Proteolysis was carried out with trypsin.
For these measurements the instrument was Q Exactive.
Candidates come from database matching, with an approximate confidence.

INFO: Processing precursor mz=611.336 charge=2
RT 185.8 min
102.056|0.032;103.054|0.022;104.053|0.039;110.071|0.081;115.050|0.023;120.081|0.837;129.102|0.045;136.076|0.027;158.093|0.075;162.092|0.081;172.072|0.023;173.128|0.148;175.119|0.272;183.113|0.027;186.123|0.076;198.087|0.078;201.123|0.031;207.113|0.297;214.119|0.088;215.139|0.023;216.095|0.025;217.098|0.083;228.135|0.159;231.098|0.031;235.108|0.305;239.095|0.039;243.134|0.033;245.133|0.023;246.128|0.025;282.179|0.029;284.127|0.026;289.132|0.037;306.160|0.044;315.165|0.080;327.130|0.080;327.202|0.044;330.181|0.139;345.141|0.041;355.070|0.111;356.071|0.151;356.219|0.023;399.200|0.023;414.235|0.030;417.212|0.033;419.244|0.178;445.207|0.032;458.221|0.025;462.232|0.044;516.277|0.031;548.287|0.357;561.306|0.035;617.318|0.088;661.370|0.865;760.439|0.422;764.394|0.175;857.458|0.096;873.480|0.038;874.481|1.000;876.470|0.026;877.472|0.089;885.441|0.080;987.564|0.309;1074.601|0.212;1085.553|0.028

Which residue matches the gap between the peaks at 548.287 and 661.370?
The observed gap, 113.083, agrees with the residue mass of leucine or isoleucine (L/I), 113.084.

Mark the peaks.
175.119 = y1 +R | 306.160 = y2 +M | 419.244 = y3 +L | 548.287 = y4 +E | 661.370 = y5 +L | 760.439 = y6 +V | 874.481 = y7 +N | 987.564 = y8 +I | 1074.601 = y9 +S | 235.108 = b2 +FS | 462.232 = b4 +IN | 561.306 = b5 +V | 158.093 = y1-NH3 | 289.132 = y2-NH3 | 857.458 = y7-NH3 | 217.098 = b2-H2O | 330.181 = b3-H2O | 445.207 = b4-NH3 | 207.113 = a2 | 173.128 = int SI-CO | 183.113 = int SI-H2O | 186.123 = int NV-CO | 201.123 = int SI | 214.119 = int NV | 215.139 = int LE-CO | 228.135 = int IN | 243.134 = int LE | 245.133 = int LM | 315.165 = int SIN | 327.202 = int INV | 356.219 = int LEL | 414.235 = int SINV | 102.056 = E immonium | 104.053 = M immonium | 120.081 = F immonium

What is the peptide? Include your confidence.
FSINVLELMR [confident]